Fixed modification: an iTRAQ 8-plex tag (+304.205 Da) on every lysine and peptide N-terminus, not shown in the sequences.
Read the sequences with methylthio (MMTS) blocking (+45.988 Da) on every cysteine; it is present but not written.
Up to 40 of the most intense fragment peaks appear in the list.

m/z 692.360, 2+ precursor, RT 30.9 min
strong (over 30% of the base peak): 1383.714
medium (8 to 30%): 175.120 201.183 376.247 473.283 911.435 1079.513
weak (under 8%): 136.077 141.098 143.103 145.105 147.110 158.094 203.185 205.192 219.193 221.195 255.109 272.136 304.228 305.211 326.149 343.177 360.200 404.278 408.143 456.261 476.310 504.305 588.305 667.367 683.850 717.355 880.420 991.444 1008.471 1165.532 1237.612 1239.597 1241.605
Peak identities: 175.120 = y1 +R, 360.200 = y3 +AN, 473.283 = y4 +I, 588.305 = y5 +D, 717.355 = y6 +E, 880.420 = y7 +Y, 1008.471 = y8 +Q, 376.247 = b1 +A, 504.305 = b2 +Q, 667.367 = b3 +Y, 911.435 = b5 +ED, 158.094 = y1-NH3, 272.136 = y2-NH3, 343.177 = y3-NH3, 456.261 = y4-NH3, 991.444 = y8-NH3, 476.310 = a2, 683.850 = precursor-NH3 2+, 1383.714 = precursor, 136.077 = imm(Y), 305.211 = whole tag
Top hit: AQYEDIANR
Certainty: very high
Other contenders: -
Modifications: only the fixed ones
Monoisotopic mass: 1382.7097 Da
Matched intensity: 70%
Backbone bonds with an ion: 7 of 8
Precursor neutral mass: 1382.705 Da
Order not shown by the fragments: A7-N8

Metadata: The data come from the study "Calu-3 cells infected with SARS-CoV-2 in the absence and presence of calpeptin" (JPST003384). Sample: Homo sapiens. Sample details: strain: Calu-3; material: cells. Digestion protease: trypsin. Acquisition was done on TripleTOF 5600.